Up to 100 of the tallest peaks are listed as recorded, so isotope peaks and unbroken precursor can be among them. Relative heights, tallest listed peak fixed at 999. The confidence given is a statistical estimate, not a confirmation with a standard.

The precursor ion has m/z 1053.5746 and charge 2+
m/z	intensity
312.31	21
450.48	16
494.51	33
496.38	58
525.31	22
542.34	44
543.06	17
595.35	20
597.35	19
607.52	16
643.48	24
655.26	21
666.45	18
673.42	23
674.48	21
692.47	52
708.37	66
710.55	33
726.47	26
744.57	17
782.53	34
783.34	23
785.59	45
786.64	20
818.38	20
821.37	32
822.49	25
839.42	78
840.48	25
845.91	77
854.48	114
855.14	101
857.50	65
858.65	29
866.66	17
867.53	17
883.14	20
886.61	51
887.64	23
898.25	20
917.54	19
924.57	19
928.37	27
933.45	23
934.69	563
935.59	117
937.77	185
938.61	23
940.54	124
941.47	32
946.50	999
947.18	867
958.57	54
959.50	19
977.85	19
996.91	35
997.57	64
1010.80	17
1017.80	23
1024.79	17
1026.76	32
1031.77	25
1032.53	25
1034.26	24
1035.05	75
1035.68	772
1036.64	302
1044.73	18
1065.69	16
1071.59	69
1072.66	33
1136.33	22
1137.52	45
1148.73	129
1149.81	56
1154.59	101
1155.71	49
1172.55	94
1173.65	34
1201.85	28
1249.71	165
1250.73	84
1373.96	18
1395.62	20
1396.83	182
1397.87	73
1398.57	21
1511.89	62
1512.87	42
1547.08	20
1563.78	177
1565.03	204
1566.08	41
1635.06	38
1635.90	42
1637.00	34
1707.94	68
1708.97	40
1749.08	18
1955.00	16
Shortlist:
1. LTPSPVDFTITPETLQNVK(+6) (0.99)
Modifications: a heavy SILAC label on K19
Error: -0.2 ppm
Bond coverage: 12 of 18
From protein: Vacuolar protein sorting-associated protein 26C (Vps26c, O35075)
Protein's organism: Mus musculus
Stretches of unproven order: L1-T2, P12-E13, T14-L15, Q16-K19
Fragment annotation: 946.50 y17++, 1035.68 y9, 934.69 y8, 1036.64 y9 M+1, 937.77 y17-H2O++, 1396.83 y12, 1249.71 y11, 1148.73 y10, 940.54 b9-H2O, 935.59 y8 M+1, 854.48 y15++, 1154.59 b11-H2O, 1172.55 b11, 1250.73 y11 M+1, 839.42 b8-H2O, 1397.87 y12 M+1, 1071.59 b10, 1707.94 y15, 708.37 y6, 857.50 b8, 1511.89 y13, 496.38 b5, 1149.81 y10 M+1, 958.57 b9, 692.47 b7-H2O, 1155.71 b11-H2O M+1, 1512.87 y13 M+1, 1708.97 y15 M+1, 1173.65 b11 M+1, 710.55 b7, 1072.66 b10 M+1, 494.51 y4, 941.47 b9-H2O M+1, 858.65 b8 M+1, 840.48 b8-H2O M+1, 312.31 b3, 1398.57 b13, 595.35 b6, 959.50 b9 M+1

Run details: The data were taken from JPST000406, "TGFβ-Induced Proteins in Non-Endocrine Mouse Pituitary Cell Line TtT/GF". Sampled organism(s): Mus musculus. Sample details: strain: TtT/GF; material: cultured cells; silac mix: vehicle (light) and SB431542 TGFβ receptor I inhibitor (heavy); fraction: fraction 4. The peptides come from proteins digested with trypsin. The peptides were measured on LTQ Orbitrap. The fragment scans are low resolution (about ±0.5 m/z).